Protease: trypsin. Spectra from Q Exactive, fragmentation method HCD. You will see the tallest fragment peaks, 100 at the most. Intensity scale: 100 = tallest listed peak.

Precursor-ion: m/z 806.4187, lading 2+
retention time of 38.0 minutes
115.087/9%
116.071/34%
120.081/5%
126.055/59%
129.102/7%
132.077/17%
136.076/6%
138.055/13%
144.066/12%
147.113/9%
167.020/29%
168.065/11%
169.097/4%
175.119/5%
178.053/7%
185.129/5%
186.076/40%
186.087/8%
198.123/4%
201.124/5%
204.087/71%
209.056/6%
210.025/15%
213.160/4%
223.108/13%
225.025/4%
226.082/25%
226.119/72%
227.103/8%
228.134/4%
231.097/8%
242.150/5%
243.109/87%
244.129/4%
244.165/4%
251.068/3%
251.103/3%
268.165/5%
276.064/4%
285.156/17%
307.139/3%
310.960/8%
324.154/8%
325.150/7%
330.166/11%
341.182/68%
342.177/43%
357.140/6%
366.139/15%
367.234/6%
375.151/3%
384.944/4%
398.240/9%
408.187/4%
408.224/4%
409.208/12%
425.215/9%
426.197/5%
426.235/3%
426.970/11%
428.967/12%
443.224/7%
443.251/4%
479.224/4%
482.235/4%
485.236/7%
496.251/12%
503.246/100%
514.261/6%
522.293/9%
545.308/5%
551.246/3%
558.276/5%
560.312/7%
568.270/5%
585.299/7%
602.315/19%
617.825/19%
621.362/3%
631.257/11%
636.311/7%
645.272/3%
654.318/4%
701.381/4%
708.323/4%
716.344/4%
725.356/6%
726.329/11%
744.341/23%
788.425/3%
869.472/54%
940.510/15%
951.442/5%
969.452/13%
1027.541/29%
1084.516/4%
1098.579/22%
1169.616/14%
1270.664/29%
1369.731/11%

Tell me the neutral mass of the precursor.
1610.823 Da, obtained as 2 × (m/z − 1.00728).

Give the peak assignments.
147.11 → y1
503.25 → y5
602.32 → y6
701.38 → y7
869.47 → y9
940.51 → y10
1027.54 → y11
1098.58 → y12
1169.62 → y13
1270.66 → y14
1369.73 → y15
243.11 → b2
342.18 → b3
443.22 → b4
514.26 → b5
585.30 → b6
129.10 → y1-H2O
244.13 → y2-H2O
485.24 → y5-H2O
426.24 → y9-H2O²⁺
226.08 → b2-NH3
325.15 → b3-NH3
425.22 → b4-H2O
426.20 → b4-NH3
496.25 → b5-H2O
568.27 → b6-NH3
654.32 → b7-H2O
725.36 → b8-H2O
268.17 → int(PAV)
341.18 → int(VPSG)
357.14 → int(PSGD)
367.23 → int(PAVV)

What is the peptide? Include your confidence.
  NQVTAASAPAVVPSGDK: 0.99

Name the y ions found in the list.
y1, y5, y6, y7, y9, y10, y11, y12, y13, y14 and y15.